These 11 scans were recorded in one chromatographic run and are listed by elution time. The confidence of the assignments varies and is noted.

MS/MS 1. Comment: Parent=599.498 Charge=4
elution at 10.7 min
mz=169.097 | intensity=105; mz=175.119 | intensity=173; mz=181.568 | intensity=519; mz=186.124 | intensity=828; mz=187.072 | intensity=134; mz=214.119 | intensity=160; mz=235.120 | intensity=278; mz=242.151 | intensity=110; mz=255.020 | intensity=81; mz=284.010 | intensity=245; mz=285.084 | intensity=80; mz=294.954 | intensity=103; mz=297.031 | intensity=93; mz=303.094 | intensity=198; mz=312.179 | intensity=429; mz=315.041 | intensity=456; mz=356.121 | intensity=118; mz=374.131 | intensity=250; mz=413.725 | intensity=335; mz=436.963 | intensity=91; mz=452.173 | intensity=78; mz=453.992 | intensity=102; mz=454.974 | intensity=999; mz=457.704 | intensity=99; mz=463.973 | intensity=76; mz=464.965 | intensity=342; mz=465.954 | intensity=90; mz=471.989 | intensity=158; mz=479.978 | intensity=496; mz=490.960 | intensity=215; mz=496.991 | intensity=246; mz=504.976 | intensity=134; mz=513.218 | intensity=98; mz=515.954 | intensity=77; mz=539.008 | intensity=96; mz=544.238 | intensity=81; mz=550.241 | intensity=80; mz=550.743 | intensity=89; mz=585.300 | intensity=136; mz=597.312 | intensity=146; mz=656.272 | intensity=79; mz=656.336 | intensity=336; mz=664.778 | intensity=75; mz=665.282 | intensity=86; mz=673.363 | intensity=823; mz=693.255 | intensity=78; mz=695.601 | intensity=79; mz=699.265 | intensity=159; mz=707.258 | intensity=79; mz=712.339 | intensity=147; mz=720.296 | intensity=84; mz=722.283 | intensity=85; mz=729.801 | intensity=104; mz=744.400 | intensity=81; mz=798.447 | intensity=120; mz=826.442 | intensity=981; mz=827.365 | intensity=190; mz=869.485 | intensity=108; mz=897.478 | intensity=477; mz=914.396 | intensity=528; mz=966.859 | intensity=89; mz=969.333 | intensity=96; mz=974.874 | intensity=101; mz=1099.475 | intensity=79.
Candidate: NVPHGC[Carbamidomethyl]EGSEDNGQSDDK[Acetyl]DHR
ID confidence: confident, 99%
Also possible: none in contention
Annotated peaks:
y(1)	175.119
a(2)	186.124
b(2)	214.119
y(2)	312.179
int(PHGC[Carbamidomethyl])	452.173
y(7)^2	457.704
y(8)-NH3^2	513.218
y(9)^2	550.241
y(9)^2 isotope	550.743
y(4)	597.312
y(11)-NH3^2	656.272
y(11)^2	664.778
b(6)	665.282
y(18)^3	695.601
y(5)	712.339
y(12)-H2O^2	720.296
y(6)	827.365
y(7)	914.396
y(9)	1099.475

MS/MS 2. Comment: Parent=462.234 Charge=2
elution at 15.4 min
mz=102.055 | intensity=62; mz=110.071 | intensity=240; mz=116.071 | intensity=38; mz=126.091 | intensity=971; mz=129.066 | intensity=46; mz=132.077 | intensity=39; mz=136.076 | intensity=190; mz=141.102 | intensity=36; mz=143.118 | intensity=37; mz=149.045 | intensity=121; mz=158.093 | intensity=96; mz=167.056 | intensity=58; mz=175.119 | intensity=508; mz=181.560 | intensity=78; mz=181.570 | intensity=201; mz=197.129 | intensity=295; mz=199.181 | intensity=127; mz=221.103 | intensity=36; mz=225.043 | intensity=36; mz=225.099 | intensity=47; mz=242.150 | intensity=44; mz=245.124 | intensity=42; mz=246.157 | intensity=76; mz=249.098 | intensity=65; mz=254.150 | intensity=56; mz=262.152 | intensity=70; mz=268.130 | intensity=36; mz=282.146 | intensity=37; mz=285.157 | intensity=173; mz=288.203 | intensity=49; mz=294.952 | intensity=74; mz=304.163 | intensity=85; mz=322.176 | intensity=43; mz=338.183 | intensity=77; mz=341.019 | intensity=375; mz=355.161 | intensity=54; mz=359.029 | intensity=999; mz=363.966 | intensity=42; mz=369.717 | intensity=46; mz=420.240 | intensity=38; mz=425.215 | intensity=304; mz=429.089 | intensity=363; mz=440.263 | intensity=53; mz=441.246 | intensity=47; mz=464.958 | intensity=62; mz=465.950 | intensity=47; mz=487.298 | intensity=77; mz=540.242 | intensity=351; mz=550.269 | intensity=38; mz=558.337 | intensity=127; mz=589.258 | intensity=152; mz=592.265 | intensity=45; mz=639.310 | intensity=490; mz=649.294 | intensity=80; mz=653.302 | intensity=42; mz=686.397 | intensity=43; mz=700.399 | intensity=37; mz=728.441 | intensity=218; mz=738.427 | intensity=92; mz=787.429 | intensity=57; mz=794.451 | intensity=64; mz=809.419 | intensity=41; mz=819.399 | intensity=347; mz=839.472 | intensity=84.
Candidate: NK[Acetyl]VDYSR
ID confidence: confident, 99%
Also possible: none in contention
Annotated peaks:
imm. K(ac)-NH3	126.091
imm. Y	136.076
imm. K(ac)	143.118
y(1)-NH3	158.093
y(1)	175.119
y(2)-NH3	245.124
y(2)	262.152
b(2)-NH3	268.130
b(2)	285.157
y(3)	425.215
y(4)	540.242
y(5)	639.310
y(6)	809.419

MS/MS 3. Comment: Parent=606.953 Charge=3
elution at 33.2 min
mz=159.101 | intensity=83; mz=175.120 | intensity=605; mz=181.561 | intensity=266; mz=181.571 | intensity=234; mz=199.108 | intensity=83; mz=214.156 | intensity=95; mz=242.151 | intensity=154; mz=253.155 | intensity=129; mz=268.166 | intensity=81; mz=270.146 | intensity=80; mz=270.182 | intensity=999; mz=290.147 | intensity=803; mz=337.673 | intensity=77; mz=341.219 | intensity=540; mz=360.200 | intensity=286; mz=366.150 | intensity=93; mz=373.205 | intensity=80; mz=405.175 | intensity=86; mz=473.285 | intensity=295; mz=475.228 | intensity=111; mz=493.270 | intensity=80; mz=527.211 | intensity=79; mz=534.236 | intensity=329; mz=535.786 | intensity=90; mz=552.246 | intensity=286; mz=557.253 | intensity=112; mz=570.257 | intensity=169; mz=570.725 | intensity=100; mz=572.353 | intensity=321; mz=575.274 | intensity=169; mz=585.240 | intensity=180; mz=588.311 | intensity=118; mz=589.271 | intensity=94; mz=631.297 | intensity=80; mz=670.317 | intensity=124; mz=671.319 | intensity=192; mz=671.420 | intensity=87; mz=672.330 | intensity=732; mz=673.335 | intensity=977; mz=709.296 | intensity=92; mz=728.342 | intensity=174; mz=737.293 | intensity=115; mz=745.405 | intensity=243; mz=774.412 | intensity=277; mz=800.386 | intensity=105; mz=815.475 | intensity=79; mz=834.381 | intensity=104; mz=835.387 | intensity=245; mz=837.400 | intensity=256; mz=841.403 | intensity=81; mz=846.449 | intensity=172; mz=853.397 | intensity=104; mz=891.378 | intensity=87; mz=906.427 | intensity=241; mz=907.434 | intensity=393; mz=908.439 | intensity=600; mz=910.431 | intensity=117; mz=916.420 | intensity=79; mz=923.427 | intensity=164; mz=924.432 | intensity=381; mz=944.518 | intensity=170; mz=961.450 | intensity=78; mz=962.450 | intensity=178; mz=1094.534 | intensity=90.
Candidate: K[Acetyl]EDDEEESGSVVLQGR
ID confidence: fairly confident, 90%
Also possible: none in contention
Annotated peaks:
y(1)	175.120
y(3)	360.200
y(4)	473.285
y(5)	572.353
y(6)	671.420
y(8)	815.475

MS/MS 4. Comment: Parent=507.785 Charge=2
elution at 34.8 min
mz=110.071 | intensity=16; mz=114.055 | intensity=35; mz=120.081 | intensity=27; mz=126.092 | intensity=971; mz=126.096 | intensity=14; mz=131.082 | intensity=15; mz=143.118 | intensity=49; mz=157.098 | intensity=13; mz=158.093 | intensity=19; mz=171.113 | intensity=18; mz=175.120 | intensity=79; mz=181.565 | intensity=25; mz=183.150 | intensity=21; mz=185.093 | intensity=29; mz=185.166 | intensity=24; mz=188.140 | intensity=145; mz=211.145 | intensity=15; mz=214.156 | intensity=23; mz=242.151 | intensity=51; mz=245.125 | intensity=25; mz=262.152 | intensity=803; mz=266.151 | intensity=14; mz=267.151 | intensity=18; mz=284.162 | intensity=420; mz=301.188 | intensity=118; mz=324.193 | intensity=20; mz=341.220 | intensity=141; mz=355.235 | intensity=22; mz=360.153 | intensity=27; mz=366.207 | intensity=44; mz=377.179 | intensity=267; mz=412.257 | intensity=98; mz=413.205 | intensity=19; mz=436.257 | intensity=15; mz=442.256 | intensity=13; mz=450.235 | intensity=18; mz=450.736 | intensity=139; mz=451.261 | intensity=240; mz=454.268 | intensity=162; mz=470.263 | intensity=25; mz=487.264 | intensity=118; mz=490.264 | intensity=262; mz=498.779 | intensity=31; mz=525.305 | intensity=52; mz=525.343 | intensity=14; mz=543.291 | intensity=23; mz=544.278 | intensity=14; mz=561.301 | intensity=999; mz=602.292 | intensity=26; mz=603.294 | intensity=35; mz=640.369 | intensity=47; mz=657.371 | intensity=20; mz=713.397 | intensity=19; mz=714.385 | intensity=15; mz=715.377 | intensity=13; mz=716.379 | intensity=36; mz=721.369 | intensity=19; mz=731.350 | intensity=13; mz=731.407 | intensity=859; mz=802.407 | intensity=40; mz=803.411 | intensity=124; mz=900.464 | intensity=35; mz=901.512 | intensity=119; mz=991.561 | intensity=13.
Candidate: GELALK[Acetyl]DAR
ID confidence: tentative, 45%
Also possible: anything else (tentative, 55%)
Annotated peaks:
imm. K(ac)-NH3	126.092
imm. K(ac)	143.118
y(1)-NH3	158.093
y(1)	175.120
y(4)^2	266.151
y(8)-H2O^2	470.263
precursor-H2O^2	498.779
Looks chimeric with: LPSIDPNTR, charge 2, m/z 506.78; its peaks: b(2) 211.145, y(4) 487.264, y(5) 602.292, y(6) 715.377, y(7) 802.407

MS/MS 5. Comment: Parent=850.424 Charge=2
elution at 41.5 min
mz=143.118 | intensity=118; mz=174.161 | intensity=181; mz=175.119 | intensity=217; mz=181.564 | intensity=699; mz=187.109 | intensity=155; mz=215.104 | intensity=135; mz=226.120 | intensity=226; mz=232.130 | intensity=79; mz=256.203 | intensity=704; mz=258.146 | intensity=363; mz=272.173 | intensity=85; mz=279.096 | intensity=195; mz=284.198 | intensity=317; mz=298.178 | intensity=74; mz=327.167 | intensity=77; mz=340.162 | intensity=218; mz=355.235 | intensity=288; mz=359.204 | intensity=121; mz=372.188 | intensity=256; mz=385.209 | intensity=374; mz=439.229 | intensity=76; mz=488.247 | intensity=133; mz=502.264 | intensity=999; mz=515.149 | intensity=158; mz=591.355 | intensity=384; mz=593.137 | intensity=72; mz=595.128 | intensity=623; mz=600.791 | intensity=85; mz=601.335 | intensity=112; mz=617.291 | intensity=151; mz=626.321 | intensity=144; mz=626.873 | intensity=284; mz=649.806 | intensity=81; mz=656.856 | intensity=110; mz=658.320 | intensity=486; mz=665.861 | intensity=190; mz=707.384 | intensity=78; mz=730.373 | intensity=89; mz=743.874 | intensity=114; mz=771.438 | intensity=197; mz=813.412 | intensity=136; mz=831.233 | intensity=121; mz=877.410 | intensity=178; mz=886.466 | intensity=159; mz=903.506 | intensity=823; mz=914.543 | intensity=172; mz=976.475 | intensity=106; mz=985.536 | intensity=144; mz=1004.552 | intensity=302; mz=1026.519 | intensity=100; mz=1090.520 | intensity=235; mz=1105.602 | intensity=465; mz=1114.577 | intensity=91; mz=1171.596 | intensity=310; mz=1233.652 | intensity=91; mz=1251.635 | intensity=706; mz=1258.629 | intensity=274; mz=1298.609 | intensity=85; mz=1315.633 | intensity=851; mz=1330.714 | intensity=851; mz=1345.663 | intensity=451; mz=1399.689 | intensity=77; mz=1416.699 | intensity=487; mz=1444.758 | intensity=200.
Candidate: DVK[Acetyl]PQNVM[Oxidation]IDPTER
ID confidence: confident, 99%
Also possible: none in contention
Annotated peaks:
imm. K(ac)	143.118
y(1)	175.119
a(2)	187.109
b(2)	215.104
int(PQN)	340.162
b(3)	385.209
int(PQNV)	439.229
y(4)	502.264
y(10)-H2O^2	600.791
y(5)	617.291
y(11)-CH4SO^2	626.321
y(11)-NH3^2	649.806
y(11)^2	658.320
y(6)	730.373
y(7)-CH4SO	813.412
y(7)	877.410
y(8)	976.475
y(9)-CH4SO	1026.519
y(9)	1090.520
y(11)-CH4SO	1251.635
y(11)-NH3	1298.609
y(11)	1315.633

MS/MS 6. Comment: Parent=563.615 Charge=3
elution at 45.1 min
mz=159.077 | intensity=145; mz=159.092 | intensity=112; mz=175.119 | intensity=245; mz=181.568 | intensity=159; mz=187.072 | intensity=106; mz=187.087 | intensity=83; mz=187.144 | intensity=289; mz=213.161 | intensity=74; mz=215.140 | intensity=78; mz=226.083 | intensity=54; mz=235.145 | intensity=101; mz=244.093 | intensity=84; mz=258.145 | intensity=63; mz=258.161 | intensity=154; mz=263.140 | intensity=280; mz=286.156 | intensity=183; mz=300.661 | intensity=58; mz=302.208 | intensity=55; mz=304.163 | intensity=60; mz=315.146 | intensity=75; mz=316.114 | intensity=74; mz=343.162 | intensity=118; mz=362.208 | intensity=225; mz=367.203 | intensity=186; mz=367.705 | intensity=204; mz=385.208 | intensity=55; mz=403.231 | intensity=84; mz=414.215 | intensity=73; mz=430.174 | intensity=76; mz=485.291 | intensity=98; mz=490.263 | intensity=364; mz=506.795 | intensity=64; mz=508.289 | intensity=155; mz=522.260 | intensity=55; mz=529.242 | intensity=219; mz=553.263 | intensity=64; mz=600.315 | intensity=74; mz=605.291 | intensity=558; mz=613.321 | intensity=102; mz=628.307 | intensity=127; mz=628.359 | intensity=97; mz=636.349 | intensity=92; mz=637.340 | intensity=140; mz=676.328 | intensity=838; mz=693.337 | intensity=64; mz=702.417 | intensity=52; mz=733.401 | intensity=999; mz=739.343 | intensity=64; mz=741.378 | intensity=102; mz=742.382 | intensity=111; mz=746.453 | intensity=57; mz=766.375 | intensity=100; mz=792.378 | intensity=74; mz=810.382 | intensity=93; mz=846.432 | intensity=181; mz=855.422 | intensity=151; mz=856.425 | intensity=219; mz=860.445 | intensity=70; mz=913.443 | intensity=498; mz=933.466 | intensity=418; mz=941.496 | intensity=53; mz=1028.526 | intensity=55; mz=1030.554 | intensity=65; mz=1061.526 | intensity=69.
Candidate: VWQDVQSK[Acetyl]ADSVER
ID confidence: confident, 99%
Also possible: none in contention
Annotated peaks:
imm. W	159.092
y(1)	175.119
a(2)	258.161
b(2)	286.156
y(2)	304.163
int(QDV)	343.162
y(3)	403.231
b(3)	414.215
int(WQD)	430.174
y(4)	490.263
y(9)-H2O^2	522.260
b(4)	529.242
a(5)	600.315
y(5)	605.291
b(5)	628.307
y(6)	676.328
b(12)^2	693.337
b(6)-NH3	739.343
y(7)	846.432
y(8)	933.466
y(9)	1061.526

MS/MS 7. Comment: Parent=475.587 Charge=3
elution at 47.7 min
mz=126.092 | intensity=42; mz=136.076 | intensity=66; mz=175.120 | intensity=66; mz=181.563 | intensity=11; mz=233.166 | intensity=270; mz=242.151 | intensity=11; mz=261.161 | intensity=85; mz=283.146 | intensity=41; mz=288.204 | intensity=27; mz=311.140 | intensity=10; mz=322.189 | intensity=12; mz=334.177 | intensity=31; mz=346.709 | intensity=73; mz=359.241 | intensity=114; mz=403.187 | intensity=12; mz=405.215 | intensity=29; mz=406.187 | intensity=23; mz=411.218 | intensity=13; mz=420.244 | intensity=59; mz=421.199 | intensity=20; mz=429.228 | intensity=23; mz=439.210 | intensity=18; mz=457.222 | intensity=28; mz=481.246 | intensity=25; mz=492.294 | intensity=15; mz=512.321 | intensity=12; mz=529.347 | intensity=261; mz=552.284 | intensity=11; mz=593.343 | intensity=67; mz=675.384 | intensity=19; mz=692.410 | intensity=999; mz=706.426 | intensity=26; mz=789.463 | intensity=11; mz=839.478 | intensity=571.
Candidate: SDISQSTITK[Acetyl]FR
ID confidence: fairly confident, 90%
Also possible: none in contention
Annotated peaks:
imm. K(ac)-NH3	126.092
y(1)	175.120
y(2)	322.189
b(4)	403.187
y(3)	492.294
b(10)^2	552.284
y(4)	593.343
y(5)	706.426
y(6)-H2O	789.463

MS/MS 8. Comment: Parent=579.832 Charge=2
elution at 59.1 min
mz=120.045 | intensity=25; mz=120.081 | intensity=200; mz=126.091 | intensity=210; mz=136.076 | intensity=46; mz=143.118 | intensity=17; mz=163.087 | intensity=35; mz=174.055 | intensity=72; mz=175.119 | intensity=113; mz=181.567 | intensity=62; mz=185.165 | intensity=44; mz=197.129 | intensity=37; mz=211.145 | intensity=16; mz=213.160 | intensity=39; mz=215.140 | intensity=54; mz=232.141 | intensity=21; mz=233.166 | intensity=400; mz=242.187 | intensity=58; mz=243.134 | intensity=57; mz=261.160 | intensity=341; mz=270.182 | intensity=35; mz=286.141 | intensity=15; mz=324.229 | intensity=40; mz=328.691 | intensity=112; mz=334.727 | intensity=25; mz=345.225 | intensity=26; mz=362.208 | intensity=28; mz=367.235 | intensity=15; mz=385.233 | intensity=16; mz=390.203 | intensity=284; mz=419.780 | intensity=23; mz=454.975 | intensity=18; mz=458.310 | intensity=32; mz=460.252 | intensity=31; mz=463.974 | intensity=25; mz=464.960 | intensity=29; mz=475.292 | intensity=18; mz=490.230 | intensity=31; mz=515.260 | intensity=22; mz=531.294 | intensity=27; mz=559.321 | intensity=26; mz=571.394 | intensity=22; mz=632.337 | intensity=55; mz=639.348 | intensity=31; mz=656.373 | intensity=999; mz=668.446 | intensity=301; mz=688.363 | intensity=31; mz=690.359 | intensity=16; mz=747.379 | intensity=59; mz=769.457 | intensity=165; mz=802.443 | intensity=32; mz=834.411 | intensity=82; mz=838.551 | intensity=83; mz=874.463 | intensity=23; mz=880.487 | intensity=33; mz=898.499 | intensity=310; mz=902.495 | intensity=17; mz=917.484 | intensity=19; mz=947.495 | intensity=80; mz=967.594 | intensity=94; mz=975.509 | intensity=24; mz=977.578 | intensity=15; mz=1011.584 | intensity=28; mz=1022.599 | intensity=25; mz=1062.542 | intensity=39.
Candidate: FLEIPVK[Acetyl]DR
ID confidence: confident, 99%
Also possible: none in contention
Annotated peaks:
imm. F	120.081
imm. K(ac)-NH3	126.091
imm. K(ac)	143.118
y(1)	175.119
int(PV)	197.129
int(IP)	211.145
int(LE-CO)	215.140
a(2)	233.166
int(VK[Acetyl]-CO)	242.187
int(LE)	243.134
b(2)	261.160
int(VK[Acetyl])	270.182
int(K[Acetyl]D)	286.141
y(5)^2	328.691
a(3)	362.208
int(PVK[Acetyl])	367.235
y(6)^2	385.233
b(3)	390.203
y(3)	460.252
y(4)	559.321
y(5)-NH3	639.348
y(5)	656.373
y(6)	769.457
y(7)-H2O	880.487
y(7)	898.499
y(8)	1011.584

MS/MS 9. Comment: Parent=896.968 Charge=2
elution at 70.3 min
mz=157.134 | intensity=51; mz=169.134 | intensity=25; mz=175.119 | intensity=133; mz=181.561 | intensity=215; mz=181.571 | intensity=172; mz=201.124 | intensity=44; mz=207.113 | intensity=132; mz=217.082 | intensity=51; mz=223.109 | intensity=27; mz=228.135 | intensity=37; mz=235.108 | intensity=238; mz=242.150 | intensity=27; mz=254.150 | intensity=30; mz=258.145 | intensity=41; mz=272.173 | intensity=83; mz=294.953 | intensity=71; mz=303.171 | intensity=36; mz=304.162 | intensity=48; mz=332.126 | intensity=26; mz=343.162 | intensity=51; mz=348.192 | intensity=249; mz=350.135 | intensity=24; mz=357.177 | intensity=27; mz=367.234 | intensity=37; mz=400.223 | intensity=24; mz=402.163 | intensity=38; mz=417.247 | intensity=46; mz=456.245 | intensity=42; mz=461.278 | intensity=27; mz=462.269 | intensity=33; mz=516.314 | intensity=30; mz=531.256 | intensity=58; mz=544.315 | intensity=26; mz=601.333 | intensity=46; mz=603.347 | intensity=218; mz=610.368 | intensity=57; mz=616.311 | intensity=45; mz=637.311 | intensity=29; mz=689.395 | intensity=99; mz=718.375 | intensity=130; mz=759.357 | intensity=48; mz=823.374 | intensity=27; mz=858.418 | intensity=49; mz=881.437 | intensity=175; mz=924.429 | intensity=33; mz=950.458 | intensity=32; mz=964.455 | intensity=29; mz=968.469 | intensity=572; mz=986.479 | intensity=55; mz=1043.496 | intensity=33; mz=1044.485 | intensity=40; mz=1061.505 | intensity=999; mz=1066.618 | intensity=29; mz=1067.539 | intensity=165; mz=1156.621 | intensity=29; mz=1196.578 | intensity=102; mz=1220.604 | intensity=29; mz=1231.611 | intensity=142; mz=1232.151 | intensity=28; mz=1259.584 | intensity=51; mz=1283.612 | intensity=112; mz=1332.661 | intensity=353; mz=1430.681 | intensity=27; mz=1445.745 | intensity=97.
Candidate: SFLITK[Acetyl]PC[Carbamidomethyl]DNLSSLR
ID confidence: confident, 99%
Also possible: none in contention
Annotated peaks:
y(1)	175.119
int(LS)	201.124
a(2)	207.113
int(NL)	228.135
b(2)	235.108
int(DNL)	343.162
b(3)	348.192
b(4)	461.278
y(4)	462.269
y(9)^2	531.256
b(5)-H2O	544.315
y(10)^2	616.311
y(6)	689.395
y(8)	964.455
y(9)-H2O	1043.496
y(9)-NH3	1044.485
y(9)	1061.505
y(10)	1231.611
y(11)	1332.661
y(12)	1445.745

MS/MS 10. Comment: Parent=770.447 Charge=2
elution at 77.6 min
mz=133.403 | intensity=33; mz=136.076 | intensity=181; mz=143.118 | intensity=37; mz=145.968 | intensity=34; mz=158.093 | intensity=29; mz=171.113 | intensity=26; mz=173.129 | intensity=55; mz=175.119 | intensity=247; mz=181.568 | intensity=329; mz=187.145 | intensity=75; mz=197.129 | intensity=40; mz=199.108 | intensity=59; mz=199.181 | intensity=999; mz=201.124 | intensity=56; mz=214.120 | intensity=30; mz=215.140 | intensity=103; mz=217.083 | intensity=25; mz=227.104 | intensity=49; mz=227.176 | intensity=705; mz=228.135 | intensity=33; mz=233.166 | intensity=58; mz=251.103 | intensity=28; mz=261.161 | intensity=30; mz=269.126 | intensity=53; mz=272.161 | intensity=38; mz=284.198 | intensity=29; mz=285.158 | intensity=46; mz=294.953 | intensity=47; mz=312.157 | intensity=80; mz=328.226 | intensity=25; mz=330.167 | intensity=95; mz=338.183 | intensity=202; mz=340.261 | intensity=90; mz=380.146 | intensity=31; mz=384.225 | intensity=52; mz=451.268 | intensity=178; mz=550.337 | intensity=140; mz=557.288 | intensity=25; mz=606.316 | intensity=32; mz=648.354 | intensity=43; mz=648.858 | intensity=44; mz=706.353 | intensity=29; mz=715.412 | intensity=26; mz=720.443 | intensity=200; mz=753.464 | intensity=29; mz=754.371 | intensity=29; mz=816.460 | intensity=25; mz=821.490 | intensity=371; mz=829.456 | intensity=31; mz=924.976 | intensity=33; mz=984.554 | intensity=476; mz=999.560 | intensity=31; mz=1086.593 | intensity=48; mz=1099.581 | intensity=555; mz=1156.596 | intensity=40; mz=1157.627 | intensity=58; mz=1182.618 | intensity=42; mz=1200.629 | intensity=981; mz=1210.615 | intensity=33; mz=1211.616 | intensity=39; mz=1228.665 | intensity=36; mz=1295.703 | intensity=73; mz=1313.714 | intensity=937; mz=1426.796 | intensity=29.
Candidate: LILTDYTK[Acetyl]VLYR
ID confidence: confident, 99%
Also possible: none in contention
Annotated peaks:
imm. Y	136.076
imm. K(ac)	143.118
y(1)-NH3	158.093
y(1)	175.119
int(LT-CO)	187.145
int(LT-H2O)	197.129
a(2)	199.181
int(LT)	215.140
int(TD)	217.083
b(2)	227.176
int(TK[Acetyl])	272.161
int(LTD-H2O)	312.157
int(ILT)	328.226
int(LTD)	330.167
y(2)	338.183
b(3)	340.261
int(TDY)	380.146
y(3)	451.268
y(4)	550.337
y(10)-H2O^2	648.354
y(10)-H2O^2 isotope	648.858
y(5)	720.443
y(6)	821.490
y(7)	984.554
y(8)	1099.581
y(9)-H2O	1182.618
y(9)	1200.629
y(10)-H2O	1295.703
y(10)	1313.714
y(11)	1426.796

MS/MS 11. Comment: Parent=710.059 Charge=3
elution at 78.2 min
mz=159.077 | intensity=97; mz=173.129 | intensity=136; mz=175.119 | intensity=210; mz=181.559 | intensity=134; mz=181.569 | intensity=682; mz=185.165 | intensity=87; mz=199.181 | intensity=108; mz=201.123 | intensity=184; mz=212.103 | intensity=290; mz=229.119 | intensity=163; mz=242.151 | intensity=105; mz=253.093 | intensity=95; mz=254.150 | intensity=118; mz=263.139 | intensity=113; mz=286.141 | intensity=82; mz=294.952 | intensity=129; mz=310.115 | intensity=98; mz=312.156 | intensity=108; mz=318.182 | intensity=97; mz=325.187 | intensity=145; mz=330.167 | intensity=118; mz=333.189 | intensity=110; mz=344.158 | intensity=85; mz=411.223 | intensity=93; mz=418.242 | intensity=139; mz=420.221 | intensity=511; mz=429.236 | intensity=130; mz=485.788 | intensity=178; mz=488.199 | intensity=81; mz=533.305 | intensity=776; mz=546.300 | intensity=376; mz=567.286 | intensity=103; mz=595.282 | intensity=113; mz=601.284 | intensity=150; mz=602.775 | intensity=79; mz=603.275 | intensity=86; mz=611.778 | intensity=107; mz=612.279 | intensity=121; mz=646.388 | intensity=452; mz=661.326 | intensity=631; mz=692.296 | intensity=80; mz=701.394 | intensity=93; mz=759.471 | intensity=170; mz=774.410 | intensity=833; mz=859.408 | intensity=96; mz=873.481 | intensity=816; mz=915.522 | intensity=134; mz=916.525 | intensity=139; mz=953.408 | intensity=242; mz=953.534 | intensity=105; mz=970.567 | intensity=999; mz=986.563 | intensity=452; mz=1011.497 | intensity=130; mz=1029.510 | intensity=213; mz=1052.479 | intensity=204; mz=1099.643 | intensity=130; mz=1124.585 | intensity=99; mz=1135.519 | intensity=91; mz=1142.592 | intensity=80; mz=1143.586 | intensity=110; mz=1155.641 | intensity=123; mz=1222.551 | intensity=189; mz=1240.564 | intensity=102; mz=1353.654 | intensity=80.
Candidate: IDTVLDSDK[Acetyl]IIVLDQGSVR
ID confidence: confident, 99%
Also possible: none in contention
Annotated peaks:
y(1)	175.119
a(2)	201.123
b(2)	229.119
b(3)-H2O	312.156
b(3)	330.167
b(4)-H2O	411.223
y(4)	418.242
b(4)	429.236
int(DSDK[Acetyl])	488.199
y(5)	546.300
y(6)	661.326
y(7)	774.410
b(8)	859.408
y(8)	873.481
y(9)	986.563
b(9)-H2O	1011.497
b(9)	1029.510
y(10)	1099.643
b(10)-H2O	1124.585
b(10)	1142.592
b(10) isotope	1143.586

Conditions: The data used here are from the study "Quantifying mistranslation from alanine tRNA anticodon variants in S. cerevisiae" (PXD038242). Organism(s): Saccharomyces cerevisiae. Experimental condition: material: cells; medium: medium lacking leucine and uracil. Proteolysis: trypsin. The peptide ions were fragmented by HCD; the mass spectrometer was Orbitrap Eclipse.